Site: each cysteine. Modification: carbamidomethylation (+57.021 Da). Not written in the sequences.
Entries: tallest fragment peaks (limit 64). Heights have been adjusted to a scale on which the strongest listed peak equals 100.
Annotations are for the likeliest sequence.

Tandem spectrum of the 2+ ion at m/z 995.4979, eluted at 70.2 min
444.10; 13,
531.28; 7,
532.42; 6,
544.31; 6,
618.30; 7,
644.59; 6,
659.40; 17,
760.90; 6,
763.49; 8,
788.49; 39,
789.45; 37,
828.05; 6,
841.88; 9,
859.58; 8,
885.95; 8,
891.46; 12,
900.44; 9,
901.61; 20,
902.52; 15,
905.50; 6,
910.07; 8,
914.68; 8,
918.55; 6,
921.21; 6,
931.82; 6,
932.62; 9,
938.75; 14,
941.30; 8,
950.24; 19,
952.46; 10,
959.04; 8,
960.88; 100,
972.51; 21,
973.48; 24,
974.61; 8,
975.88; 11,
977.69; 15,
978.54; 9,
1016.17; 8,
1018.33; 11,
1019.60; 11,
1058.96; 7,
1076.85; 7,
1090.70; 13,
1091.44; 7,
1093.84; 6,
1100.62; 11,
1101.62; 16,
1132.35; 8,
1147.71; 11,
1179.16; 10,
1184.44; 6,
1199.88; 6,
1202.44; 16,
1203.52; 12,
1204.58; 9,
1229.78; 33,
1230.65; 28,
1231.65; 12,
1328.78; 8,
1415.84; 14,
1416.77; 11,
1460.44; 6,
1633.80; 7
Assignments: 444.10 = y4; 531.28 = y5 +S; 659.40 = y6 +Q; 788.49 = y7 +E; 901.61 = y8 +I; 972.51 = y9 +A; 1100.62 = y10 +Q; 1229.78 = y11 +E; 1328.78 = y12 +V; 1415.84 = y13 +S; 1018.33 = b9; 1202.44 = b11 +AI; 1184.44 = b11-H2O; 1203.52 = b11 iso1; 1230.65 = y11 iso1; 1416.77 = y13 iso1
Sequences that fit:
  LEDGCSVEQAIEQSGVLR (0.99)
Calculated monoisotopic mass: 1988.9473 Da
Bond coverage: 10 of 17
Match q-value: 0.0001
Neutral mass: 1988.981 Da
Order not shown by the fragments: L1-C5, G15-R18

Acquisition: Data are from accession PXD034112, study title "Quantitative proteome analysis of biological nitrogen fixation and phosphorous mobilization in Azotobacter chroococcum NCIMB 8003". Sample conditions: organism: Azotobacter chroococcum; strain: NCIMB 8003; material: cells. Proteins were cut into peptides with trypsin. The instrument was Orbitrap Fusion, and the fragmentation method was CID. Fragment tolerance: 0.5 m/z.